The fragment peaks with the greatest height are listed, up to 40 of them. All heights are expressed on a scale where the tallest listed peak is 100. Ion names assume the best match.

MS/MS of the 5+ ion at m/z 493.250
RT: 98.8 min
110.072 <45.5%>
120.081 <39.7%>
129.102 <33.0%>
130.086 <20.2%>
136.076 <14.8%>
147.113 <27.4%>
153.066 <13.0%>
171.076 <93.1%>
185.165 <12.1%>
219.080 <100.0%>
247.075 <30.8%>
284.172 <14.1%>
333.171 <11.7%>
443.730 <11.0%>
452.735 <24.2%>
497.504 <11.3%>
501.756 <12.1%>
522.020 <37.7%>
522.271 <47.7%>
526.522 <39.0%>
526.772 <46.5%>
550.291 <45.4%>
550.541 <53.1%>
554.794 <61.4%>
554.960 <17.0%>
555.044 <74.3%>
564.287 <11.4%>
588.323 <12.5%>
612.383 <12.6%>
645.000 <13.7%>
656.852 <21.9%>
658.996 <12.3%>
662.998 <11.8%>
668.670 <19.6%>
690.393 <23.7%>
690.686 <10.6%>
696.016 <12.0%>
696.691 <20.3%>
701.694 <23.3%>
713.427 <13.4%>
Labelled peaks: 147.113 y1 | 284.172 y2 | 452.735 y8(2+) | 668.670 y17(3+) | 701.694 y18(3+) | 247.075 b2 | 129.102 y1-H2O | 130.086 y1-NH3 | 443.730 y8-H2O(2+) | 219.080 a2 | 110.072 imm. H | 120.081 imm. F
Hits:
- DMIVMRDSFGIRHPSGHLEHK (strong)
Theoretical neutral mass: 2461.2107 Da
Cleavages seen: 6 of 20
Species: Homo sapiens
Observed mass: 2461.214 Da

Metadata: The sample comes from Homo sapiens. Sample details: method: Q Exactive, LC-MS/MS. The protease used was trypsin. Fragmentation type: HCD.